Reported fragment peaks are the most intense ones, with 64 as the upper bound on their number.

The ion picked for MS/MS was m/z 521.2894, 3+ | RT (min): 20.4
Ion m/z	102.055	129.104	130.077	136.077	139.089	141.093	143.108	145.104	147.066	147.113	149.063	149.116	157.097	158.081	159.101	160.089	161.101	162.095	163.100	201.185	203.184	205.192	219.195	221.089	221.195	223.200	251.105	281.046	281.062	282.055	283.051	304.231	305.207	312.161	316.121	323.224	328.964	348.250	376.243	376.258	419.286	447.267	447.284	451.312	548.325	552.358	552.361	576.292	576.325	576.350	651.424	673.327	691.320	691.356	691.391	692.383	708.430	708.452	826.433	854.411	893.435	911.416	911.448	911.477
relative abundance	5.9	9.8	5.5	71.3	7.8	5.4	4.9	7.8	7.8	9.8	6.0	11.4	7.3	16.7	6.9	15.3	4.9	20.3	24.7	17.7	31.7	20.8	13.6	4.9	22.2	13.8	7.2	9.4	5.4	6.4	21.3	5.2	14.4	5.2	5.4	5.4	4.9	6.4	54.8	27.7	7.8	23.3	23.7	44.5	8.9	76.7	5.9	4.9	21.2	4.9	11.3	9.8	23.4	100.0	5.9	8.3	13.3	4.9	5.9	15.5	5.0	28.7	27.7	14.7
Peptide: [+304.2054]-AAEDYGVTK[+304.2054] (confidence 99%)
Modifications: an iTRAQ 8-plex tag on the N-terminus and an iTRAQ 8-plex tag on K9; Chemical formula: C55[13C]14H112N16[15N]2O22; Calculated mass: 1560.8609 Da; Error: -9.3 ppm; Explained intensity: 42%; Organism: Felis catus; Observed mass: 1560.846 Da; Stretches of unproven order: none
Marked peaks: 691.356 [b4] | 136.077 [Imm-Y] | 376.243 [b1] | 451.312 [y1] | 911.448 [b6] | 447.284 [b2] | 576.325 [b3] | 854.411 [b5] | 305.207 [tag ion] | 651.424 [y3] | 673.327 [b4-H2O] | 548.325 [a3] | 419.286 [a2] | 348.250 [a1] | 552.361 [y2] | 102.055 [Imm-E] | 893.435 [b6-H2O] | 708.452 [y4]

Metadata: Source species: Felis catus. Conditions of this sample: time: 7 days post-infection. Peptides were produced with trypsin as the protease. MS used: TripleTOF 5600.